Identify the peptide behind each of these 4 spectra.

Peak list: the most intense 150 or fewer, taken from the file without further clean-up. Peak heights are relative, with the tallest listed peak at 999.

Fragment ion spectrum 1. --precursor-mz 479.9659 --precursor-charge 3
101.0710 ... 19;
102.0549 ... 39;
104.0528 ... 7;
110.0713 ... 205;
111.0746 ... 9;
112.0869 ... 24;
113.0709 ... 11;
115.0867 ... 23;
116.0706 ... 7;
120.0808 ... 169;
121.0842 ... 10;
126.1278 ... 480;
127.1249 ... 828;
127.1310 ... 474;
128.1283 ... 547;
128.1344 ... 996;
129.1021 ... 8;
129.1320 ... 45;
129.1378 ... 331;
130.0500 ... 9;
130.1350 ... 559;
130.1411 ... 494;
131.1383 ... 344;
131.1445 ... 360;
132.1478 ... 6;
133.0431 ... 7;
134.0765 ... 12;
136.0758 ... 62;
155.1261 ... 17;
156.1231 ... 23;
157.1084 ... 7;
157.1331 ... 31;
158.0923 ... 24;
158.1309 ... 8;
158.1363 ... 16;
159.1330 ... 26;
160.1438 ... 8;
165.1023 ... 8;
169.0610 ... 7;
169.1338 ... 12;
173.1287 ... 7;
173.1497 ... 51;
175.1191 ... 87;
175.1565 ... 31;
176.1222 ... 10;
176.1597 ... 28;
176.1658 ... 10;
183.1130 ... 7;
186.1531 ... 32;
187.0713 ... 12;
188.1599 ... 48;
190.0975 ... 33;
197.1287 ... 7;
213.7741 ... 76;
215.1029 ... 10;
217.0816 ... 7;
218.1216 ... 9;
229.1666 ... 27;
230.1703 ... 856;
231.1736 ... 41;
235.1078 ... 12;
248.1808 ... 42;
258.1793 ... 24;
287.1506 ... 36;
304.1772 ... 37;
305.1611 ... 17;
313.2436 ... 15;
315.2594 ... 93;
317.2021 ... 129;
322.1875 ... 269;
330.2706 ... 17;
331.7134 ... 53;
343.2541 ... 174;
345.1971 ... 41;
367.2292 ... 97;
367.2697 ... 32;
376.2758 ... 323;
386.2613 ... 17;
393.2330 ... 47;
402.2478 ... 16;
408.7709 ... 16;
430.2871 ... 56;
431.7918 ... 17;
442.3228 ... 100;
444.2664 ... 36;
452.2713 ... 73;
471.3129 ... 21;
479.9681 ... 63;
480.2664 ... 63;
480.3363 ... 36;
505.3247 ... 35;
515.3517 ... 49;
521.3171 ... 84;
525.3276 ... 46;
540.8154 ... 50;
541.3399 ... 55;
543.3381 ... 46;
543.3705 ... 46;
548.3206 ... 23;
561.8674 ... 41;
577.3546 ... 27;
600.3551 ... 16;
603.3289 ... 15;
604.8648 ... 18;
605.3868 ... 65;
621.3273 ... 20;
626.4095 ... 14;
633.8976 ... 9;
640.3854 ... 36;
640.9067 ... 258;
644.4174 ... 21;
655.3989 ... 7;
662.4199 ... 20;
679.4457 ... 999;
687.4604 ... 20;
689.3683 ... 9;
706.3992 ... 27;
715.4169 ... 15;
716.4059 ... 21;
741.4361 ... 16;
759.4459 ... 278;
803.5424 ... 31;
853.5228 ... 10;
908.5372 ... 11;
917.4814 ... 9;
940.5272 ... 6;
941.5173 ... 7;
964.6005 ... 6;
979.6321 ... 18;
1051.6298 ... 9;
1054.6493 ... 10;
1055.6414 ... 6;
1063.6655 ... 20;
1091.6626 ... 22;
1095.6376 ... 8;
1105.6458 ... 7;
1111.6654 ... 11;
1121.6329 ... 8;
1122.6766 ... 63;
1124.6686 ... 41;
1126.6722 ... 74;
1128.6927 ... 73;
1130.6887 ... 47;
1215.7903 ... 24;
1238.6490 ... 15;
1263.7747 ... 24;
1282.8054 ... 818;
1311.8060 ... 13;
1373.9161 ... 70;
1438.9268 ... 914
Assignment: (tmt)-IVTTDFRK(tmt) (confidence 0.95)
Explained intensity: 62%
Protein: Lysosomal Pro-X carboxypeptidase (PRCP, P42785)
Observed mass: 1436.876 Da
Peak assignments:
* 112.0869 = imm(R-NH3)
* 120.0808 = imm(F)
* 121.0842 = imm(F) M+1
* 126.1278 = reporter ion
* 127.1249 = reporter ion
* 127.1310 = reporter ion
* 128.1283 = reporter ion
* 128.1344 = reporter ion
* 129.1320 = reporter ion
* 129.1378 = reporter ion
* 130.1350 = reporter ion
* 130.1411 = reporter ion
* 131.1383 = reporter ion
* 131.1445 = reporter ion
* 132.1478 = reporter ion M+1
* 230.1703 = tag ion
* 231.1736 = tag ion M+1
* 258.1793 = y2-NH3++
* 315.2594 = a1
* 331.7134 = y3-NH3++
* 343.2541 = b1
* 376.2758 = y1
* 442.3228 = b2
* 479.9681 = prec+++
* 515.3517 = y2-NH3
* 543.3705 = b3
* 548.3206 = y7++
* 626.4095 = b4-H2O
* 644.4174 = b4
* 662.4199 = y3-NH3
* 679.4457 = y3
* 741.4361 = b5-H2O
* 759.4459 = b5
* 1095.6376 = y7

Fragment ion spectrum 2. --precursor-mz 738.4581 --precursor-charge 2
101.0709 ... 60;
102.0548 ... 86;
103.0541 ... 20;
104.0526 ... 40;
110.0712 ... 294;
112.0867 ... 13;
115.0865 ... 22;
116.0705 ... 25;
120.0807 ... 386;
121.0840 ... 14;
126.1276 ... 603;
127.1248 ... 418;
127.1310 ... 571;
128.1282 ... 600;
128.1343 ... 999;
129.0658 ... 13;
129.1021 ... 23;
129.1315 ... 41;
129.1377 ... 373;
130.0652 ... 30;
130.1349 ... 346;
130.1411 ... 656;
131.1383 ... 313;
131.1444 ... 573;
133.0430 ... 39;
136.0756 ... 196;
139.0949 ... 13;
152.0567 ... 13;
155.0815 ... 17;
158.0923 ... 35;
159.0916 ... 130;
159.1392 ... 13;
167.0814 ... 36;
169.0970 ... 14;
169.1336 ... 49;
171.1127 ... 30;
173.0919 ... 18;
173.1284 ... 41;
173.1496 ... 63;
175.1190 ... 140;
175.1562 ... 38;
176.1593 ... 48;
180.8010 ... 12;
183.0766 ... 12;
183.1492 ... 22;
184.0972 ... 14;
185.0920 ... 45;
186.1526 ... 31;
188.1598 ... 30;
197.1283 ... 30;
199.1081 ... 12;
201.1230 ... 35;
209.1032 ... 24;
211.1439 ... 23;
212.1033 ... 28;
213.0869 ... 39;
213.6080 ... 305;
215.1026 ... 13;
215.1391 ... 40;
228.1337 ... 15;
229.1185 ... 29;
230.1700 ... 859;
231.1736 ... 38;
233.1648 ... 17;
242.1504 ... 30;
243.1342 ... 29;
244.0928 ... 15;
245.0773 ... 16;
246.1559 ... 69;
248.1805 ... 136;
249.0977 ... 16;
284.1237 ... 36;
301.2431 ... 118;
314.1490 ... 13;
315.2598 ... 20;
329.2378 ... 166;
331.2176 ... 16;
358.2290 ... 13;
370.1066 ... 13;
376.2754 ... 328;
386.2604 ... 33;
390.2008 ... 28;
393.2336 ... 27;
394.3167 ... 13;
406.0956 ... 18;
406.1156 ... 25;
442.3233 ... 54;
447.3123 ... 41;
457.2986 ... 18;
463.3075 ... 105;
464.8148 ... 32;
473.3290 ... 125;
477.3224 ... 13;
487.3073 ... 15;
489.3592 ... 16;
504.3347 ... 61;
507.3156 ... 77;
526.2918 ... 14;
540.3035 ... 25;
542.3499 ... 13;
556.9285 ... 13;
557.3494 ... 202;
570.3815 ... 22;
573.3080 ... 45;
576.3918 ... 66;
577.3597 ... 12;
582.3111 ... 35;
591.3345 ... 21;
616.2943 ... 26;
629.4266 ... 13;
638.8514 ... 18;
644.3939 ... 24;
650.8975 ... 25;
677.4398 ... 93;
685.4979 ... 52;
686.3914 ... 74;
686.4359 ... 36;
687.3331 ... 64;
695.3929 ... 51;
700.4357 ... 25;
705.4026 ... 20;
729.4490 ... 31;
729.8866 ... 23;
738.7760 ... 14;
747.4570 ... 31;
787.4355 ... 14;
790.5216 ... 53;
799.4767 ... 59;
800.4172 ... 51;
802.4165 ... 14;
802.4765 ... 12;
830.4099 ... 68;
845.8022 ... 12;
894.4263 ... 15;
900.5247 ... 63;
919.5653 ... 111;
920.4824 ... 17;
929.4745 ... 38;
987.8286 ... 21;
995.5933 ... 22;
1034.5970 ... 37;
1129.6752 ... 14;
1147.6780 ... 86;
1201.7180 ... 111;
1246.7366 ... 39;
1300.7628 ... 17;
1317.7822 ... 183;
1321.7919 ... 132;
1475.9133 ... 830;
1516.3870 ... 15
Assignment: (tmt)-VLDELTLSK(tmt) (confidence 0.99)
Explained intensity: 64%
Protein: Keratin, type I cytoskeletal 13 (KRT13, P13646)
Observed mass: 1474.902 Da
Peak assignments:
* 102.0548 = imm(E)
* 126.1276 = reporter ion
* 127.1248 = reporter ion
* 127.1310 = reporter ion
* 128.1282 = reporter ion
* 128.1343 = reporter ion
* 129.1315 = reporter ion
* 129.1377 = reporter ion
* 130.1349 = reporter ion
* 130.1411 = reporter ion
* 131.1383 = reporter ion
* 131.1444 = reporter ion
* 230.1700 = tag ion
* 231.1736 = tag ion M+1
* 301.2431 = a1
* 329.2378 = b1
* 376.2754 = y1
* 442.3233 = b2
* 463.3075 = y2
* 557.3494 = b3
* 576.3918 = y3
* 677.4398 = y4
* 686.3914 = b4
* 729.4490 = prec-H2O++
* 790.5216 = y5
* 799.4767 = b5
* 900.5247 = b6
* 919.5653 = y6
* 995.5933 = b7-H2O
* 1034.5970 = y7
* 1129.6752 = y8-H2O
* 1147.6780 = y8
* 1475.9133 = prec

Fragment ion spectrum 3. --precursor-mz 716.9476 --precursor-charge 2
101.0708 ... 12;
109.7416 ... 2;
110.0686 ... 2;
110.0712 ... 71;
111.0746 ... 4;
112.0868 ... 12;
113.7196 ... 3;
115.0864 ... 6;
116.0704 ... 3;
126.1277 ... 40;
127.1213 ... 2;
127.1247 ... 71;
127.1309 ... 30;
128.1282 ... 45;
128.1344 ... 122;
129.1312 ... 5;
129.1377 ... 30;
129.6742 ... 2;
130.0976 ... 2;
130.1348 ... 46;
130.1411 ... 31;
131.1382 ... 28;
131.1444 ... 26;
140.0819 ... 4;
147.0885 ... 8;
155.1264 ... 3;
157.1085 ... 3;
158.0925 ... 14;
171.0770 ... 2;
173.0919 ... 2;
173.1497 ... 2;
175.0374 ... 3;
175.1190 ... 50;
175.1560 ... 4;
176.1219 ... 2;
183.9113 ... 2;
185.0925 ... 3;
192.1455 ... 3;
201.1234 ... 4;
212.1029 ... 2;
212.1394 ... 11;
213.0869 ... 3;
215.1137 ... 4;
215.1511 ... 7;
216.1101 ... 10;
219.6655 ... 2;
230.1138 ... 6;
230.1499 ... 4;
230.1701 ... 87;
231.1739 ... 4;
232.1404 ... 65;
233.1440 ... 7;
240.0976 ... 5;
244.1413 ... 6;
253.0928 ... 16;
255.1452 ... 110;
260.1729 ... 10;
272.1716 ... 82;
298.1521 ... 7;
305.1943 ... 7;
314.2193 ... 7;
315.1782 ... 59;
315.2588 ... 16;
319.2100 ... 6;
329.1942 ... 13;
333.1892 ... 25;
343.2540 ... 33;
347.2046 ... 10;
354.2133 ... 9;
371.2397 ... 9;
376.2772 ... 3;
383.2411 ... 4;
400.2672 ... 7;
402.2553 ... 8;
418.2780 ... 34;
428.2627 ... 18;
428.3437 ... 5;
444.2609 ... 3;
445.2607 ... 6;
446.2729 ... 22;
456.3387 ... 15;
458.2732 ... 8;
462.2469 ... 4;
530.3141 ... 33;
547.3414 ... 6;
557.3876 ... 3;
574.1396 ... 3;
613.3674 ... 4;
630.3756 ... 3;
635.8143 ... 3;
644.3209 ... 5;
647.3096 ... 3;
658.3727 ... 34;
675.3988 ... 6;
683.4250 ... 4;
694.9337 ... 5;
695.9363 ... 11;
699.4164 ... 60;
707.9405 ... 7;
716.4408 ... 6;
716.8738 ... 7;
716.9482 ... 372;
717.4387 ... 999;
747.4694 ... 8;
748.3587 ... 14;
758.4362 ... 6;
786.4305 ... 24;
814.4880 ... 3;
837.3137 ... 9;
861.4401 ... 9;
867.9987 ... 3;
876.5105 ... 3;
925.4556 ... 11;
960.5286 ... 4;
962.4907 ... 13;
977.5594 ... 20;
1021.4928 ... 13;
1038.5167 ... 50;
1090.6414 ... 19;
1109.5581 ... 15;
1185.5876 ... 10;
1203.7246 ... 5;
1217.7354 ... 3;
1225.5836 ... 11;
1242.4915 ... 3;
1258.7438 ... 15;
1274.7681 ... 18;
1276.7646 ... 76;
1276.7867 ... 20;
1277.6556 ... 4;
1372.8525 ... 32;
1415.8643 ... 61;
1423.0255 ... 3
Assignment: (tmt)-LITEGASK(tmt)R (confidence 0.90)
Explained intensity: 33%
Protein: Isocitrate dehydrogenase [NAD] subunit alpha, mitochondrial (IDH3A, P50213)
Observed mass: 1431.881 Da
Peak assignments:
* 112.0868 = imm(R-NH3)
* 126.1277 = reporter ion
* 127.1213 = reporter ion
* 127.1247 = reporter ion
* 127.1309 = reporter ion
* 128.1282 = reporter ion
* 128.1344 = reporter ion
* 129.1312 = reporter ion
* 129.1377 = reporter ion
* 130.1348 = reporter ion
* 130.1411 = reporter ion
* 131.1382 = reporter ion
* 131.1444 = reporter ion
* 157.1085 = y1-H2O
* 158.0925 = y1-NH3
* 175.1190 = y1
* 176.1219 = y1 M+1
* 230.1701 = tag ion
* 231.1739 = tag ion M+1
* 315.2588 = a1
* 343.2540 = b1
* 428.3437 = a2
* 456.3387 = b2
* 557.3876 = b3
* 707.9405 = prec-H2O++
* 716.9482 = prec++
* 747.4694 = y5
* 814.4880 = b6
* 876.5105 = y6
* 960.5286 = y7-NH3
* 977.5594 = y7
* 1090.6414 = y8

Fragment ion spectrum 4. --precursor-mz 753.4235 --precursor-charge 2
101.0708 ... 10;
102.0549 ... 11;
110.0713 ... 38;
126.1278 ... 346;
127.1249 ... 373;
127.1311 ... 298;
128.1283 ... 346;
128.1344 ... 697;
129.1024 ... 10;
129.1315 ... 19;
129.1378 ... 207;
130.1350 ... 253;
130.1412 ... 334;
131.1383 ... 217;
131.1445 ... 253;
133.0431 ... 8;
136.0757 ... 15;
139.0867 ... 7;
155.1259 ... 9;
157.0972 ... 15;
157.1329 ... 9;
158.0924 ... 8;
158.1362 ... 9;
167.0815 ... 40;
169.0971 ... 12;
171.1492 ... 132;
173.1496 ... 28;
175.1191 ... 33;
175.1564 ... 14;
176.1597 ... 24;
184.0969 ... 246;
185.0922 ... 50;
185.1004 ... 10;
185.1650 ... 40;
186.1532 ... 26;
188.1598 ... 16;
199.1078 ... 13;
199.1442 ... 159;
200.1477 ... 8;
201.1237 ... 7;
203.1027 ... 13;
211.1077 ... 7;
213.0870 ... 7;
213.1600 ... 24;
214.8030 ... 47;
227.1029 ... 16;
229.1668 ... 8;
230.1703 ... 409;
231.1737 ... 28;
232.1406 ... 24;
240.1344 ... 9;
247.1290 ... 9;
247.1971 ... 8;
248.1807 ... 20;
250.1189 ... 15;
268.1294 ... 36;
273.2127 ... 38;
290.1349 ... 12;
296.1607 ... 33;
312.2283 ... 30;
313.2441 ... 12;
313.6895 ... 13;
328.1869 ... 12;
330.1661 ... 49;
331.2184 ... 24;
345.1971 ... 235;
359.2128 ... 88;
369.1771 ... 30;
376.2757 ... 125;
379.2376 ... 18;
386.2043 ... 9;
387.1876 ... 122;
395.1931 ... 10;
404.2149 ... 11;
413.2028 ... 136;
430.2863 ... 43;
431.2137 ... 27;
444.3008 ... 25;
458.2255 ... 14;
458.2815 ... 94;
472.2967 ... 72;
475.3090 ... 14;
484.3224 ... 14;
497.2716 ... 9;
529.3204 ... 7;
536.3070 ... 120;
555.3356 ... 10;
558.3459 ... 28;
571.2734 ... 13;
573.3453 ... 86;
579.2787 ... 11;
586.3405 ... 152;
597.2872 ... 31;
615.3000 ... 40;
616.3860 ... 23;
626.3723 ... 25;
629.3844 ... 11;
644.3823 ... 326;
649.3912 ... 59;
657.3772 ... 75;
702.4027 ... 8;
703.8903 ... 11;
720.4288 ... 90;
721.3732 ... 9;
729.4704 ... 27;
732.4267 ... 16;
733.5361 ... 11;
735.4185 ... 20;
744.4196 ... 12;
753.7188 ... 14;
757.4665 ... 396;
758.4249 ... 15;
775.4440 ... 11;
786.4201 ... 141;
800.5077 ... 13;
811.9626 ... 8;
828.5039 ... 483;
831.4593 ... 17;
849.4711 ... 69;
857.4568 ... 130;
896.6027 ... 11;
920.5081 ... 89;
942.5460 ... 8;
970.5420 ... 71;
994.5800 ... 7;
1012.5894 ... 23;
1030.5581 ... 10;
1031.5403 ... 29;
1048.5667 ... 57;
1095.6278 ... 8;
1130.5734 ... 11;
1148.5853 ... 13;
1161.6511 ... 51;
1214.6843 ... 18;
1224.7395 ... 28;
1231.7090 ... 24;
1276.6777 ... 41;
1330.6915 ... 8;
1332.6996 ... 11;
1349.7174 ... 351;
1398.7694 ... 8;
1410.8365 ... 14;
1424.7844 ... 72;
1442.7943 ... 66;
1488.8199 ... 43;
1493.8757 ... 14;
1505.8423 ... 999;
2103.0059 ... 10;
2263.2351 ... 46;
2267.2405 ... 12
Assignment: (tmt)-DLQAEALC(cam)K(tmt) (confidence 0.99)
Explained intensity: 59%
Protein: BAG family molecular chaperone regulator 1 (BAG1, Q99933)
Observed mass: 1504.832 Da
Peak assignments:
* 101.0708 = imm(Q)
* 102.0549 = imm(E)
* 126.1278 = reporter ion
* 127.1249 = reporter ion
* 127.1311 = reporter ion
* 128.1283 = reporter ion
* 128.1344 = reporter ion
* 129.1315 = reporter ion
* 129.1378 = reporter ion
* 130.1350 = reporter ion
* 130.1412 = reporter ion
* 131.1383 = reporter ion
* 131.1445 = reporter ion
* 133.0431 = imm(C(cam))
* 230.1703 = tag ion
* 231.1737 = tag ion M+1
* 345.1971 = b1
* 376.2757 = y1
* 430.2863 = a2
* 458.2815 = b2
* 536.3070 = y2
* 558.3459 = a3
* 586.3405 = b3
* 629.3844 = a4
* 649.3912 = y3
* 657.3772 = b4
* 720.4288 = y4
* 744.4196 = prec-H2O++
* 758.4249 = a5
* 786.4201 = b5
* 831.4593 = y5-H2O
* 849.4711 = y5
* 857.4568 = b6
* 920.5081 = y6
* 942.5460 = a7
* 970.5420 = b7
* 1030.5581 = y7-H2O
* 1031.5403 = y7-NH3
* 1048.5667 = y7
* 1130.5734 = b8
* 1161.6511 = y8
* 1505.8423 = prec

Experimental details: The biological material was derived from Homo sapiens. The proteins were cleaved with trypsin. The instrument used was Q Exactive HF-X. Charge deconvolution was applied to those fragments whose charge was readable.